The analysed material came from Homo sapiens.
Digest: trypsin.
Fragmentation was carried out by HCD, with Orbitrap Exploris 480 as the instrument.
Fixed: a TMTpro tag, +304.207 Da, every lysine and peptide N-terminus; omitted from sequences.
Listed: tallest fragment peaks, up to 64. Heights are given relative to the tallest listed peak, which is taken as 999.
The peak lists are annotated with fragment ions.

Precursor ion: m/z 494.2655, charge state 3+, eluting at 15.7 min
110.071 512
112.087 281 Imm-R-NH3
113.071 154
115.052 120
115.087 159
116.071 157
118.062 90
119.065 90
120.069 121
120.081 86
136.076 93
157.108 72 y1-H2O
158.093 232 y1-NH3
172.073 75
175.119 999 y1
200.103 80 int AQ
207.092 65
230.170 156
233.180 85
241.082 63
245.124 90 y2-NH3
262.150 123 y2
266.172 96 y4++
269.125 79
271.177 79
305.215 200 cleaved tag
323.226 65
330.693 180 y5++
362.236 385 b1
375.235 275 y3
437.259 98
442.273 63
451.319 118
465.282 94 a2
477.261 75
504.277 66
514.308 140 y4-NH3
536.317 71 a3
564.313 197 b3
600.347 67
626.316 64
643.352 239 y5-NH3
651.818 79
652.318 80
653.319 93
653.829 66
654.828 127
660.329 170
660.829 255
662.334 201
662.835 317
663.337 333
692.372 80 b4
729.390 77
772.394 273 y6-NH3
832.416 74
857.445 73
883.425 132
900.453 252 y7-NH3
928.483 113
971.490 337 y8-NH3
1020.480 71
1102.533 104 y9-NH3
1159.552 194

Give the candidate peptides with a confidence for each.
1. GMAQEERLSR (secure, 99%)

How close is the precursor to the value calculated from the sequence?
theoretical_mz=494.2669; error=-2.8 ppm.

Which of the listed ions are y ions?
y1, y2, y3, y4 and y5.

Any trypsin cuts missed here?
1 altogether: after R7.